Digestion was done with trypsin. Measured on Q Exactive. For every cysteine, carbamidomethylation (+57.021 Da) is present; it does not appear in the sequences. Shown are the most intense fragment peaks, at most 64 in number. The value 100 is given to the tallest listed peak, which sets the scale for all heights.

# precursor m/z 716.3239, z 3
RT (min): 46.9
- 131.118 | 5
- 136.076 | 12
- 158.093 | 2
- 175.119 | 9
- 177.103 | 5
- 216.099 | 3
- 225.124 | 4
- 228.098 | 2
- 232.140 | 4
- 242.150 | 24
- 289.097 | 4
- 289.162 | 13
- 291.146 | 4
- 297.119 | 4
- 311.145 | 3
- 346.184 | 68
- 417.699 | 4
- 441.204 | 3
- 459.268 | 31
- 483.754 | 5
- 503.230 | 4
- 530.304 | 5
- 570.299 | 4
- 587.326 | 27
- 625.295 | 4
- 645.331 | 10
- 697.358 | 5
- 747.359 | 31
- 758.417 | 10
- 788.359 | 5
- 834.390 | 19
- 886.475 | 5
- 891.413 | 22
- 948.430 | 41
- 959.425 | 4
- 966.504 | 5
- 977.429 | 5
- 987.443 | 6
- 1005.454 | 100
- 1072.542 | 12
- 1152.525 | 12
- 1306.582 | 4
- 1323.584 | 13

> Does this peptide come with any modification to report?
No modification to report.

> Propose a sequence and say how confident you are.
#1 LQSSSASYGGGFGGGSCQLGGGR, probability 0.99

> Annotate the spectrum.
y11 1005.45
y4 346.18
y10 948.43
y7 747.36
y5 459.27
y6 587.33
b2 242.15
y9 891.41
y8 834.39
y15 1323.58
y3 289.16
y12 1152.53
imm(Y) 136.08
y1 175.12
y11-H2O 987.44
b11-H2O 977.43
b2-NH3 225.12
y2 232.14
y8(2+) 417.70
y11(2+) 503.23
y6-NH3 570.30
CQ internal 289.10
QS internal 216.10
y1-NH3 158.09